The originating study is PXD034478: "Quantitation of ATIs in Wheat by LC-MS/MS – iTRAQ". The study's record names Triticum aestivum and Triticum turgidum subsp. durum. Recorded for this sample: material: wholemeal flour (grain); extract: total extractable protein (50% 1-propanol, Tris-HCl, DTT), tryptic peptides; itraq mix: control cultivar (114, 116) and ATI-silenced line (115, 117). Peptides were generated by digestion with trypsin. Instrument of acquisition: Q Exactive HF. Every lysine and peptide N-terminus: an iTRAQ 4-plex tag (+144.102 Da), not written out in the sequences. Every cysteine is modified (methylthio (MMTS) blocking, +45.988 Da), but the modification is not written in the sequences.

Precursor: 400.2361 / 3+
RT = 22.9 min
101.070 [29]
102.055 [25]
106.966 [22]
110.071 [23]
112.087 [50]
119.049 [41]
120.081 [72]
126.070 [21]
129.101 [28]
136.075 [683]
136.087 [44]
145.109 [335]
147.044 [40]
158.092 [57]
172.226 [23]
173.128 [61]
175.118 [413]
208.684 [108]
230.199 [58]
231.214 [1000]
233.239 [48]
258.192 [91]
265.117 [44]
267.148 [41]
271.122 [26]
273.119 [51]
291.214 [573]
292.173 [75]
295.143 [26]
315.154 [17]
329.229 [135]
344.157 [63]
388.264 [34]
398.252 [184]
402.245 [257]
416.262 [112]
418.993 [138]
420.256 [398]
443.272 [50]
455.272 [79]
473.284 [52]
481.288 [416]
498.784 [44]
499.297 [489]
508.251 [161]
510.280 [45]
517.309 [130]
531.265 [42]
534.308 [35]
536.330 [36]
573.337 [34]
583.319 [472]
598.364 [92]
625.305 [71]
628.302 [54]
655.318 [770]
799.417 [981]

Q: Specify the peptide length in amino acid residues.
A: Residue count: 8.

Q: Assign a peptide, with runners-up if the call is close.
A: LASTVYEK (confidence 0.99)

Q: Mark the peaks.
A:
291.214: y1
420.256: y2
583.319: y3
258.192: b1
329.229: b2
416.262: b3
517.309: b4
402.245: y2-H2O
398.252: b3-H2O
499.297: b4-H2O
598.364: b5-H2O
230.199: a1
388.264: a3
102.055: imm E
136.075: imm Y
145.109: cleaved tag

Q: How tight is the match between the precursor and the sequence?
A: Error in ppm: +1.3 (calculated m/z 400.2356).